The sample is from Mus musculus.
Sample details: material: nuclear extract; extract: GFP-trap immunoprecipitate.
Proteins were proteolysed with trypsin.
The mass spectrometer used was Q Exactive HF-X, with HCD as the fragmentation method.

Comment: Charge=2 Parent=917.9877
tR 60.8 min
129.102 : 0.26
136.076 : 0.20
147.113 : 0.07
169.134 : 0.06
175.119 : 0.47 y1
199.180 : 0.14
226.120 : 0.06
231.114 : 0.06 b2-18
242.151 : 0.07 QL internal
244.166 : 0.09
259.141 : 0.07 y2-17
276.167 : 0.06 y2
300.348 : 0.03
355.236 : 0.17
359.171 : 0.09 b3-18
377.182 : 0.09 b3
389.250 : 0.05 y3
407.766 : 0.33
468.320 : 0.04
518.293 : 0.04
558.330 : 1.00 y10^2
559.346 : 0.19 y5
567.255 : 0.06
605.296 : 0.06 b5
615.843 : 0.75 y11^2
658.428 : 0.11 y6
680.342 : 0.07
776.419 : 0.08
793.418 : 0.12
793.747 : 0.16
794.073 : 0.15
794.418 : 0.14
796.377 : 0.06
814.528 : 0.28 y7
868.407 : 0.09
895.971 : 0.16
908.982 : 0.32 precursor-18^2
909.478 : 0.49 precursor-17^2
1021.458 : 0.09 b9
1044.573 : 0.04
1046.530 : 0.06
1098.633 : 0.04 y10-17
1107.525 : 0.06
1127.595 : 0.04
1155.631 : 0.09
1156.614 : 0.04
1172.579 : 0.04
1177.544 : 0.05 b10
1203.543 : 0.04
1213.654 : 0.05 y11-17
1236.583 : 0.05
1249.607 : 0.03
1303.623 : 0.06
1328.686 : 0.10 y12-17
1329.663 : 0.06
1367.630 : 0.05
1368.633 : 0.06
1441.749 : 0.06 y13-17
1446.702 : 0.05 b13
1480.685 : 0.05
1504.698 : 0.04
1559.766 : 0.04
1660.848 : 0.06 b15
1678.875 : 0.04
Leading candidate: FTQLDDSVDRVGLITR
Posterior probability: 99%
Mods: none
Elemental formula: C79H131N23O27
Theoretical neutral mass: 1833.9585 Da
Share of listed intensity explained: 57%
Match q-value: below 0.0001